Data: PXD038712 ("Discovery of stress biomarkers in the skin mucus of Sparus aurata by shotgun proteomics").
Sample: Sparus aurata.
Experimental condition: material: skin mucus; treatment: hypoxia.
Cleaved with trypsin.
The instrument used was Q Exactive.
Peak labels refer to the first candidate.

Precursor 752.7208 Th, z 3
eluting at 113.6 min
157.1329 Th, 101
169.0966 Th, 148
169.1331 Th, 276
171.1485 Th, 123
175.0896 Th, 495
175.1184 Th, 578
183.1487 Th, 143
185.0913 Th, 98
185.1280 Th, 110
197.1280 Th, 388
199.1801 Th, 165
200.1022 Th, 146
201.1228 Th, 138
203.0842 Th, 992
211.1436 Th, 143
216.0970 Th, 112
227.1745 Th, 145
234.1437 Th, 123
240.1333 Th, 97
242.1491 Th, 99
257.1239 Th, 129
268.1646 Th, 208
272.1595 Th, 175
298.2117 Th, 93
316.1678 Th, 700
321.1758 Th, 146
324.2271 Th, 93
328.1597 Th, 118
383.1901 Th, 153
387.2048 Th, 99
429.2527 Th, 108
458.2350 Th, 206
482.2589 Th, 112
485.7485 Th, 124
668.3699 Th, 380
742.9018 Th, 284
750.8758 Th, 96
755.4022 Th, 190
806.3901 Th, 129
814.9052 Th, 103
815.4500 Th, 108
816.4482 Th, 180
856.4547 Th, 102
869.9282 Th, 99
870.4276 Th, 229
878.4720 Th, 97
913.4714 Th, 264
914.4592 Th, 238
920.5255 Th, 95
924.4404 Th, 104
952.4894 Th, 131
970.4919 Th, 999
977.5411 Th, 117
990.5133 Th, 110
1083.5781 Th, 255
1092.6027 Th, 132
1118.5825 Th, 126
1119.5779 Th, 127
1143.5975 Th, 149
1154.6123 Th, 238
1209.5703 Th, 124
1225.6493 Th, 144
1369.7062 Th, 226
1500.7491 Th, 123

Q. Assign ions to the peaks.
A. [(234.1437, "y2 +SK"), (321.1758, "y3 +S"), (458.2350, "y4 +H"), (668.3699, "y6 +PL"), (755.4022, "y7 +S"), (856.4547, "y8 +T"), (913.4714, "y9 +G"), (970.4919, "y10 +G"), (485.7485, "y10^2"), (1083.5781, "y11 +L"), (1154.6123, "y12 +A"), (1225.6493, "y13 +A"), (1369.7062, "y15 +GS"), (1500.7491, "y16 +M"), (750.8758, "y16^2"), (814.9052, "y17^2 +Q"), (914.4592, "y19^2 +AQ"), (203.0842, "b2 +AM"), (316.1678, "b3 +L"), (429.2527, "b4 +L"), (952.4894, "y10-H2O"), (806.3901, "y17-NH3^2"), (869.9282, "y18-H2O^2"), (175.0896, "a2"), (157.1329, "internal LA-CO"), (183.1487, "internal PL-CO"), (185.0913, "internal SP"), (185.1280, "internal LA"), (199.1801, "internal LL-CO"), (200.1022, "internal AQ"), (211.1436, "internal PL"), (216.0970, "internal GSA"), (227.1745, "internal LL"), (242.1491, "internal ALG"), (257.1239, "internal QQ"), (298.2117, "internal LLA"), (328.1597, "internal AQQ")]

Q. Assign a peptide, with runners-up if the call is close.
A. AMLLAQQMGSAALGGTSPLHSSK
Reliability: very high